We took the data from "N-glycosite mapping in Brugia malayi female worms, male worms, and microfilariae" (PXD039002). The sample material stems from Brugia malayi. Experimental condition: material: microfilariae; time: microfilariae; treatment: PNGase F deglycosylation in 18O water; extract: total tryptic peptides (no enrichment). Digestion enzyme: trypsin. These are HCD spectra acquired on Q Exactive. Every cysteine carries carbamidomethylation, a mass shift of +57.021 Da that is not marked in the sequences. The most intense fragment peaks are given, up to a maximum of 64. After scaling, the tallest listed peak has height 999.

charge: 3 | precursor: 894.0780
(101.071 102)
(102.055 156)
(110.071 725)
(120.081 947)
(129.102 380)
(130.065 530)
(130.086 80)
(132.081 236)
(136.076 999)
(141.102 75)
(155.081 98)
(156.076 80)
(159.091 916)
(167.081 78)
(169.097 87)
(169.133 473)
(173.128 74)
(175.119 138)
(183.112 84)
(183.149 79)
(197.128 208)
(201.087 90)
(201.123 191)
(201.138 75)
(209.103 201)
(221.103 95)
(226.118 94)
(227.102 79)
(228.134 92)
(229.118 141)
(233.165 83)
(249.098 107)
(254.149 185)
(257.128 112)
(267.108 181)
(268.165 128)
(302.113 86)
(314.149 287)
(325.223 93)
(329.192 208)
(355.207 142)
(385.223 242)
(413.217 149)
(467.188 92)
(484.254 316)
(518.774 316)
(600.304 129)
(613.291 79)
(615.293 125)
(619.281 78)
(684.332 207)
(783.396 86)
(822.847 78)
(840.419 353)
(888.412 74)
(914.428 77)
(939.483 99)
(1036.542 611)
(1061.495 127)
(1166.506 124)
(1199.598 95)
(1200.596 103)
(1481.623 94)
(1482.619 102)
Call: KNNFDGFDLDWEYPVGVAEEHAK, secure
Mods: none | Theoretical neutral mass: 2679.2241 Da | Matched intensity: 74% | Bonds covered: 11 of 22 | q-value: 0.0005 | Measured neutral mass: 2679.212 Da
Peak labels:
(101.071 102) (none)
(102.055 156) (imm E)
(110.071 725) (imm H)
(120.081 947) (imm F)
(129.102 380) (y1-18)
(130.065 530) (none)
(130.086 80) (y1-17)
(132.081 236) (none)
(136.076 999) (imm Y)
(141.102 75) (none)
(155.081 98) (none)
(156.076 80) (none)
(159.091 916) (imm W)
(167.081 78) (none)
(169.097 87) (none)
(169.133 473) (int(PV-28))
(173.128 74) (none)
(175.119 138) (none)
(183.112 84) (none)
(183.149 79) (none)
(197.128 208) (int(PV))
(201.087 90) (int(AE))
(201.123 191) (y2-17)
(201.138 75) (none)
(209.103 201) (int(HA))
(221.103 95) (none)
(226.118 94) (b2-17)
(227.102 79) (none)
(228.134 92) (int(GVA))
(229.118 141) (int(DL))
(233.165 83) (none)
(249.098 107) (int(EH-18))
(254.149 185) (int(PVG))
(257.128 112) (none)
(267.108 181) (int(EH))
(268.165 128) (none)
(302.113 86) (int(DW))
(314.149 287) (none)
(325.223 93) (none)
(329.192 208) (a3)
(355.207 142) (y3)
(385.223 242) (none)
(413.217 149) (none)
(467.188 92) (int(FDGF))
(484.254 316) (y4)
(518.774 316) (y10^2)
(600.304 129) (y11^2)
(613.291 79) (y5)
(615.293 125) (none)
(619.281 78) (b5)
(684.332 207) (y6)
(783.396 86) (y7)
(822.847 78) (b13^2)
(840.419 353) (y8)
(888.412 74) (p-17^3)
(914.428 77) (none)
(939.483 99) (y9)
(1036.542 611) (y10)
(1061.495 127) (none)
(1166.506 124) (b10)
(1199.598 95) (y11)
(1200.596 103) (y11 13C)
(1481.623 94) (b12)
(1482.619 102) (b12 13C)